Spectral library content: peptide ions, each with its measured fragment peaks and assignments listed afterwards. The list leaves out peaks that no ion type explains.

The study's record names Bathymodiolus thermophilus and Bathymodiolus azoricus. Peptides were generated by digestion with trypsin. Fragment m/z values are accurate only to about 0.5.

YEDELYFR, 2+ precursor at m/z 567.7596
265.0, 16 a2
293.1, 25 b2
322.2, 15 y2
408.1, 6 b3
485.3, 33 y3
598.4, 19 y4
727.6, 11 y5
813.5, 8 b6
842.4, 100 y6
843.5, 11 y6 M+1
Estimated confidence: 98%

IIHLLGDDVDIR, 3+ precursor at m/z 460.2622
288.3, 54 y2
381.8, 9 b7 2+
403.2, 100 y3
404.3, 12 y3 M+1
439.2, 38 b8 2+
488.9, 17 b9 2+
502.4, 16 y4
537.3, 19 b10-H2O 2+
546.5, 69 b10 2+
577.0, 8 y10 2+
590.4, 15 b5
617.3, 13 y5
633.3, 6 y11 2+
762.6, 9 b7
877.4, 19 b8
Estimated confidence: 99%

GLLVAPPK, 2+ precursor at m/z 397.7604
143.1, 13 a2
171.1, 22 b2
284.3, 15 b3
312.8, 50 y6 2+
341.3, 80 y3
383.3, 36 b4
389.2, 92 parent-H2O 2+
412.3, 67 y4
454.2, 70 b5
511.4, 81 y5
624.4, 100 y6
625.5, 7 y6 M+1
648.5, 4 b7
Estimated confidence: 98%

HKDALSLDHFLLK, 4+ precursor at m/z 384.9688
147.2, 5 y1
260.6, 34 y2
283.3, 33 b5 2+
329.5, 14 y5 2+
373.5, 16 y3
378.1, 10 y6-H2O 2+
441.0, 15 b8 2+
443.5, 18 y7 2+
487.0, 100 y8 2+
500.5, 27 b9-H2O 2+
509.5, 37 b9 2+
520.3, 31 y4
521.3, 4 y4 M+1
543.6, 4 y9 2+
639.7, 27 b11 2+
Estimated confidence: 99%

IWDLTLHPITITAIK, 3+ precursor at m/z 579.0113
272.2, 3 a2
300.2, 8 b2
415.2, 3 b3
428.9, 3 y8 2+
497.6, 3 y9 2+
554.1, 2 y10 2+
604.5, 5 y11 2+
661.2, 10 y12 2+
718.7, 100 y13 2+
811.6, 13 y14 2+
856.6, 4 y8
857.7, 2 y8 M+1
Estimated confidence: 99%